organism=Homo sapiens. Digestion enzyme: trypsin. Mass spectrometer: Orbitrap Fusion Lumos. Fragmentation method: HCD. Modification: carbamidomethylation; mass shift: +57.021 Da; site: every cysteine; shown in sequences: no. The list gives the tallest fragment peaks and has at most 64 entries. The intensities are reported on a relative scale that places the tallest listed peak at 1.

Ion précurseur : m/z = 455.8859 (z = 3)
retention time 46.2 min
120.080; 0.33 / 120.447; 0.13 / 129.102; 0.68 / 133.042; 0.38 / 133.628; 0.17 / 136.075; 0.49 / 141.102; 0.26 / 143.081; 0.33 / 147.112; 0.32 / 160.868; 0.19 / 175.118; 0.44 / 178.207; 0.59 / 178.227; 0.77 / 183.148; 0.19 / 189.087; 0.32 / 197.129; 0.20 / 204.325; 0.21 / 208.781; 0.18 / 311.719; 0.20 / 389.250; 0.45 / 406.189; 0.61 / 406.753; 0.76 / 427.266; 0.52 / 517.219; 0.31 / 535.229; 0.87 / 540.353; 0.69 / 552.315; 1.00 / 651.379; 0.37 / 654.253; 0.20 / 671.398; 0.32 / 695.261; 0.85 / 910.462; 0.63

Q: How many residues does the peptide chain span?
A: Number of residues: 10.

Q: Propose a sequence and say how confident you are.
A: K(gg)ALLMCEACR (confidence 0.99)

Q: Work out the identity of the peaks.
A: {"175.118": "y1", "406.189": "y3", "535.229": "y4", "695.261": "y5", "427.266": "b3", "540.353": "b4", "671.398": "b5", "517.219": "y4-H2O", "133.042": "imm. C(cam)"}

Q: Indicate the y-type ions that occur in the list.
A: y1, y3, y4 and y5.

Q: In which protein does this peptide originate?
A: Replication factor C subunit 3 (RFC3, P40938), residues 225 to 234.